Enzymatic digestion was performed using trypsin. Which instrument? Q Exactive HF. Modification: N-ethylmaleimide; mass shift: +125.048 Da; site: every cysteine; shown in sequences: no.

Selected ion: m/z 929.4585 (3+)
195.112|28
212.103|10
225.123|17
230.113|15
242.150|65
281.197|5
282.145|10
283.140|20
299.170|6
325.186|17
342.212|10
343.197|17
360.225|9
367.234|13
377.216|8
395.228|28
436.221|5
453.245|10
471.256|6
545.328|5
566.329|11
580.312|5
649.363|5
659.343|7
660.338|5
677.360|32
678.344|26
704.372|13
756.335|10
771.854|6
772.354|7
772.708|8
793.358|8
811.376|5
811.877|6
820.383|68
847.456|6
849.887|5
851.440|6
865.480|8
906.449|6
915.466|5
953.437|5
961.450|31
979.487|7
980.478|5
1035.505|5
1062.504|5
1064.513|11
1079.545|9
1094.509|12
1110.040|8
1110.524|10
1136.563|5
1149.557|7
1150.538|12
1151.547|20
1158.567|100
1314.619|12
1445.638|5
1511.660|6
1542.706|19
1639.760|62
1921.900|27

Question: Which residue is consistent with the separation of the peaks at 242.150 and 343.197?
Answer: A gap of 101.047 fits threonine (T), residue mass 101.048.

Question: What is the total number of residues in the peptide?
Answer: It has 24 residues.

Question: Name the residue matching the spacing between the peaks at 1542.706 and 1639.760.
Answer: Difference 97.054, in line with proline (P) (residue mass 97.053).

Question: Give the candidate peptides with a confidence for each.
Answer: LQTQPPSLPGQPPMYSGTIDCFRK
Probability: 99%
Competing matches: none close

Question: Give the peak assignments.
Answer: 195.112 int. PP | 212.103 int. QT-H2O | 225.123 b2-NH3 | 230.113 int. QT | 242.150 b2 | 282.145 int. PPS | 283.140 int. PGQ | 325.186 b3-H2O | 343.197 b3 | 395.228 int. PPSL | 453.245 b4-H2O | 471.256 b4 | 580.312 int. PSLPGQ | 678.344 y4 | 771.854 y12++ | 772.354 y12++ iso1 | 793.358 y5 | 811.376 y13-H2O++ | 811.877 y13-NH3++ | 820.383 y13++ | 847.456 b8-H2O | 865.480 b8 | 906.449 y6 | 961.450 y16++ | 1064.513 y8 | 1110.040 y19++ | 1149.557 y20-H2O++ | 1151.547 y9 | 1158.567 y20++ | 1314.619 y10 | 1445.638 y11 | 1542.706 y12 | 1639.760 y13 | 1921.900 y16

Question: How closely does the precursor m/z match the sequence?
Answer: By calculation the m/z is 929.4595, which means an error of -1.1 ppm.